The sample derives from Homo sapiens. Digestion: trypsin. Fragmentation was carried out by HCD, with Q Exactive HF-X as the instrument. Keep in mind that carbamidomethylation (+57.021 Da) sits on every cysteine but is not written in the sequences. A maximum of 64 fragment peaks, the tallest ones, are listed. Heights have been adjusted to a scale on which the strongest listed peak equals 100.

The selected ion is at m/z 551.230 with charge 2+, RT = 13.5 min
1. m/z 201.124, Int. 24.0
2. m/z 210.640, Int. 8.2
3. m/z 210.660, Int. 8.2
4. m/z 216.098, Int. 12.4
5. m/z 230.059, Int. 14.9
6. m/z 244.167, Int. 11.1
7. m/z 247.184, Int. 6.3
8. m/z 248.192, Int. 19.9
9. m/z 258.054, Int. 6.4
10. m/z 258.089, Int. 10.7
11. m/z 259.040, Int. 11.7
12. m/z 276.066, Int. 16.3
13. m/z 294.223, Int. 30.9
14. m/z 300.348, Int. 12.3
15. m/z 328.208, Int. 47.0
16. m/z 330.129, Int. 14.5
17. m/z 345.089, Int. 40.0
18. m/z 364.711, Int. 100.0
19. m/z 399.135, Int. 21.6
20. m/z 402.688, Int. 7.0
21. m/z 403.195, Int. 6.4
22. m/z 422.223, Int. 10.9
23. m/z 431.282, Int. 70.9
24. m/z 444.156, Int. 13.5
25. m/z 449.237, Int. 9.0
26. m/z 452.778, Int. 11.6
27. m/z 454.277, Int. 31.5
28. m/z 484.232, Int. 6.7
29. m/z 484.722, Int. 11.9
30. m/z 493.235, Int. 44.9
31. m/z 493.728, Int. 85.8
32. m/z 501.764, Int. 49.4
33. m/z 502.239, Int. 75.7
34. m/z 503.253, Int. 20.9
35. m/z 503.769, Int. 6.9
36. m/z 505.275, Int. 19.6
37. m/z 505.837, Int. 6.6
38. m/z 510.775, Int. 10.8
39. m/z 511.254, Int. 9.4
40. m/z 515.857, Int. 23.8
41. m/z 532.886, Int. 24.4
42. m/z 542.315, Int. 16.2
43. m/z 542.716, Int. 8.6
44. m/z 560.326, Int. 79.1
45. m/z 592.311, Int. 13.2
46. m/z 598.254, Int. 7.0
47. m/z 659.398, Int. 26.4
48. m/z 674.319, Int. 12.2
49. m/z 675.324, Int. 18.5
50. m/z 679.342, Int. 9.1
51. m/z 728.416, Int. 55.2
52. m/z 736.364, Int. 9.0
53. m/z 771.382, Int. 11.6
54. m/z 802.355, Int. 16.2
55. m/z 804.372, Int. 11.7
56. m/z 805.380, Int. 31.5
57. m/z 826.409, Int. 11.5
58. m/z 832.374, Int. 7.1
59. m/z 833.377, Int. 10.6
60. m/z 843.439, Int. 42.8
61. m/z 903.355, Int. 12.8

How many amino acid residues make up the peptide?
8 residues in total.

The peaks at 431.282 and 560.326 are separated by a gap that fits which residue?
The distance between the peaks is 129.044, which fits the residue mass of glutamate (E), 129.043.

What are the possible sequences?
  CDS[Phospho]VEHLR[Label:13C(6)] (99%)

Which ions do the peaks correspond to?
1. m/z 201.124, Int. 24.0 ?
2. m/z 210.640, Int. 8.2 ?
3. m/z 210.660, Int. 8.2 ?
4. m/z 216.098, Int. 12.4 ?
5. m/z 230.059, Int. 14.9 ?
6. m/z 244.167, Int. 11.1 ?
7. m/z 247.184, Int. 6.3 ?
8. m/z 248.192, Int. 19.9 ?
9. m/z 258.054, Int. 6.4 b2-18
10. m/z 258.089, Int. 10.7 ?
11. m/z 259.040, Int. 11.7 ?
12. m/z 276.066, Int. 16.3 b2
13. m/z 294.223, Int. 30.9 y2
14. m/z 300.348, Int. 12.3 ?
15. m/z 328.208, Int. 47.0 ?
16. m/z 330.129, Int. 14.5 ?
17. m/z 345.089, Int. 40.0 b3-98
18. m/z 364.711, Int. 100.0 y6-98^2
19. m/z 399.135, Int. 21.6 ?
20. m/z 402.688, Int. 7.0 ?
21. m/z 403.195, Int. 6.4 ?
22. m/z 422.223, Int. 10.9 y7-98^2
23. m/z 431.282, Int. 70.9 y3
24. m/z 444.156, Int. 13.5 b4-98
25. m/z 449.237, Int. 9.0 ?
26. m/z 452.778, Int. 11.6 ?
27. m/z 454.277, Int. 31.5 ?
28. m/z 484.232, Int. 6.7 ?
29. m/z 484.722, Int. 11.9 ?
30. m/z 493.235, Int. 44.9 ?
31. m/z 493.728, Int. 85.8 ?
32. m/z 501.764, Int. 49.4 ?
33. m/z 502.239, Int. 75.7 parent-98^2
34. m/z 503.253, Int. 20.9 ?
35. m/z 503.769, Int. 6.9 ?
36. m/z 505.275, Int. 19.6 ?
37. m/z 505.837, Int. 6.6 ?
38. m/z 510.775, Int. 10.8 ?
39. m/z 511.254, Int. 9.4 ?
40. m/z 515.857, Int. 23.8 ?
41. m/z 532.886, Int. 24.4 ?
42. m/z 542.315, Int. 16.2 y4-18
43. m/z 542.716, Int. 8.6 parent-17^2
44. m/z 560.326, Int. 79.1 y4
45. m/z 592.311, Int. 13.2 ?
46. m/z 598.254, Int. 7.0 ?
47. m/z 659.398, Int. 26.4 y5
48. m/z 674.319, Int. 12.2 ?
49. m/z 675.324, Int. 18.5 ?
50. m/z 679.342, Int. 9.1 ?
51. m/z 728.416, Int. 55.2 y6-98
52. m/z 736.364, Int. 9.0 ?
53. m/z 771.382, Int. 11.6 ?
54. m/z 802.355, Int. 16.2 ?
55. m/z 804.372, Int. 11.7 ?
56. m/z 805.380, Int. 31.5 ?
57. m/z 826.409, Int. 11.5 ?
58. m/z 832.374, Int. 7.1 ?
59. m/z 833.377, Int. 10.6 ?
60. m/z 843.439, Int. 42.8 y7-98
61. m/z 903.355, Int. 12.8 ?